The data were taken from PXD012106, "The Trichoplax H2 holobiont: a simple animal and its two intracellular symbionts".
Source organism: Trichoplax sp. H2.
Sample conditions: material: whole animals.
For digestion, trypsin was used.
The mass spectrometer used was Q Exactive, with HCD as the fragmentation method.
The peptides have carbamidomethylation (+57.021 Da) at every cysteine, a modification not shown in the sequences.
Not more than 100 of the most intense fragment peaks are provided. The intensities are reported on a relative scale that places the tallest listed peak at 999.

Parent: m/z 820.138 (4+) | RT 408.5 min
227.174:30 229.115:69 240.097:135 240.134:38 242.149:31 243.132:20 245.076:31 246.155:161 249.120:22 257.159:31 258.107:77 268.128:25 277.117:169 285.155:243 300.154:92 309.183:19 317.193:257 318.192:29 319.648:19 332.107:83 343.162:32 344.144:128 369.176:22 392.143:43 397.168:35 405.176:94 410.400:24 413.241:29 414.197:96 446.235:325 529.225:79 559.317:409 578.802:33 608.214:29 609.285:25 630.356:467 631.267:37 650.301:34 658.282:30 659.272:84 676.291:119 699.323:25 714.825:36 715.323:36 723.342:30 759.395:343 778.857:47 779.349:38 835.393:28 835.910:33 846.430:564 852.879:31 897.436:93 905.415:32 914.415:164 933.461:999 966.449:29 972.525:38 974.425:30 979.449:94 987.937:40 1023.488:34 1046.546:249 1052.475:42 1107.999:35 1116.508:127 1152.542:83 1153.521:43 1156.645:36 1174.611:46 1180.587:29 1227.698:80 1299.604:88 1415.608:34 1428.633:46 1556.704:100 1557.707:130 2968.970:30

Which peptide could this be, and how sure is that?
ANVEDFPTCIHLVSDEFEQLSSEALEAAR - very high, 99%

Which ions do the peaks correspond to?
* 240.097 = internal EQ-18
* 242.149 = internal QL
* 243.132 = internal LE
* 245.076 = internal ED
* 246.155 = y_2
* 257.159 = a_3
* 258.107 = internal EQ
* 268.128 = b_3-17
* 277.117 = internal EF
* 285.155 = b_3
* 317.193 = y_3
* 332.107 = internal SDE
* 343.162 = internal NVE
* 344.144 = internal VED
* 392.143 = internal EDF
* 397.168 = b_4-17
* 405.176 = internal FEQ
* 414.197 = b_4
* 446.235 = y_4
* 529.225 = b_5
* 559.317 = y_5
* 578.802 = y_11-18^2+
* 609.285 = internal PTCIH
* 630.356 = y_6
* 658.282 = b_6-18
* 659.272 = b_6-17
* 676.291 = b_6
* 699.323 = b_12^2+
* 759.395 = y_7
* 846.430 = y_8
* 905.415 = b_16-18^2+
* 914.415 = b_16^2+
* 933.461 = y_9
* 987.937 = b_17^2+
* 1046.546 = y_10
* 1052.475 = b_18^2+
* 1107.999 = b_19-17^2+
* 1116.508 = b_19^2+
* 1174.611 = y_11